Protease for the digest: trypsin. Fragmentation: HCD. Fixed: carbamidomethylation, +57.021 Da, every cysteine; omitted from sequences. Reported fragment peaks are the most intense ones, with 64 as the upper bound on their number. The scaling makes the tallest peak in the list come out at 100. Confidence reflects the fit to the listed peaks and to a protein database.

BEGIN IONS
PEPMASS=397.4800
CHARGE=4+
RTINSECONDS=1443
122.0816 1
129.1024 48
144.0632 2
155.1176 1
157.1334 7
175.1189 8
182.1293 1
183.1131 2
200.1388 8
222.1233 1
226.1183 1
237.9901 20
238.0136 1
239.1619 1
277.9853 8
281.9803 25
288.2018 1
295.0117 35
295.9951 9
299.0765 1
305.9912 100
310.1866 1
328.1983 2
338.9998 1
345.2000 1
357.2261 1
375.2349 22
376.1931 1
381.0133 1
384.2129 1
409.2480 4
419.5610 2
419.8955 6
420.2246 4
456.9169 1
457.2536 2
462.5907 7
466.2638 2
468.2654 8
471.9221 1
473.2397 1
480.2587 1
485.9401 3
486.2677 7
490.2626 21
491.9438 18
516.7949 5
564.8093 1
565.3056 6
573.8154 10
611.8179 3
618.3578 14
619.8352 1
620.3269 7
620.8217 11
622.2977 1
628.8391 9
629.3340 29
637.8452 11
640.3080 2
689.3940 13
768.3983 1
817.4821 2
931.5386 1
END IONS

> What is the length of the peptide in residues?
Length: 14 residues.

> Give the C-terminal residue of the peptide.
Arginine, R.

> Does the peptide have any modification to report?
None to report.

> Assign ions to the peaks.
a2 at 157.1334, y1 at 175.1189, y2 at 288.2018, AKQ internal at 328.1983, y6^2+ at 345.2000, y3-H2O at 357.2261, y3 at 375.2349, y7^2+ at 409.2480, y8^2+ at 466.2638, y12^3+ at 468.2654, y4-NH3 at 473.2397, y4 at 490.2626, y13^3+ at 491.9438, y9^2+ at 516.7949, y10-H2O^2+ at 564.8093, y10-NH3^2+ at 565.3056, y10^2+ at 573.8154, y5 at 618.3578, y11-H2O^2+ at 628.8391, y11-NH3^2+ at 629.3340, y11^2+ at 637.8452, y6 at 689.3940, y7 at 817.4821, y8 at 931.5386

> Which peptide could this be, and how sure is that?
LAKQNTNKAKDSLR
Certainty: near certain, 99%